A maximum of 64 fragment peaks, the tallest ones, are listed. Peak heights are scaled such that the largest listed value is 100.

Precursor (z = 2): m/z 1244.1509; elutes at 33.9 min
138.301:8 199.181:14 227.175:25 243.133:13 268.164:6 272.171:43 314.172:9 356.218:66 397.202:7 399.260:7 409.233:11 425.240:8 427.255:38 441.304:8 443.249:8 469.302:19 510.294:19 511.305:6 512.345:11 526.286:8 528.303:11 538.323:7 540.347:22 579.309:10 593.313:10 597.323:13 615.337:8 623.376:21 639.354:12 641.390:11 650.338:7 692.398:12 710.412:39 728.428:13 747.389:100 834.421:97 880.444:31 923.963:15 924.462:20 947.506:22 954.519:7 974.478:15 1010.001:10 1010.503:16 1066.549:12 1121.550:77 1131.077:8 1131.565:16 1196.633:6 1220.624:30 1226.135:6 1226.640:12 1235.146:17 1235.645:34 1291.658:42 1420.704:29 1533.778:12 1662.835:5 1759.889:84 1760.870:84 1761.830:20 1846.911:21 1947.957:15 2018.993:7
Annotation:
272.171 y_2 +PR
409.233 y_3 +H
593.313 y_5 +PS
650.338 y_6 +G
747.389 y_7 +P
834.421 y_8 +S
947.506 y_9 +I
1121.550 y_10 +C(+71.04)
1220.624 y_11 +V
1291.658 y_12 +A
1420.704 y_13 +E
1533.778 y_14 +L
1662.835 y_15 +E
1759.889 y_16 +P
880.444 y_16++
1846.911 y_17 +S
923.963 y_17++
1947.957 y_18 +T
974.478 y_18++
2018.993 y_19 +A
1010.001 y_19++
1066.549 y_20++ +L
1131.077 y_21++ +E
227.175 b_2 +IL
356.218 b_3 +E
469.302 b_4 +L
540.347 b_5 +A
641.390 b_6 +T
728.428 b_7 +S
954.519 b_9 +PE
1196.633 b_11 +LE
623.376 b_6-H2O
710.412 b_7-H2O
199.181 a_2
441.304 a_4
512.345 a_5
1235.146 p-H2O++
1235.645 p-NH3++
243.133 LE internal
314.172 ELA internal
427.255 LELA internal
924.462 y_17++ 13C
1010.503 y_19++ 13C
Plausible peptides:
#1 ILELATSPELEAVC(+71.04)ISPGPSHPR 0.90
Molecular formula: C109H179N29O35S | Precursor error: +1.3 ppm | Matched intensity: 79% | Neutral mass: 2486.287 Da

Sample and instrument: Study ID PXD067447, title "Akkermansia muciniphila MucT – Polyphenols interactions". Source organism: Akkermansia muciniphila ATCC BAA-835. Sample details: strain: MucT (ATCC BAA-835); material: cells; medium: basal medium; treatment: vehicle control; time: 12 h. The protease here was trypsin. How were the spectra acquired? On Orbitrap Exploris 480, using HCD.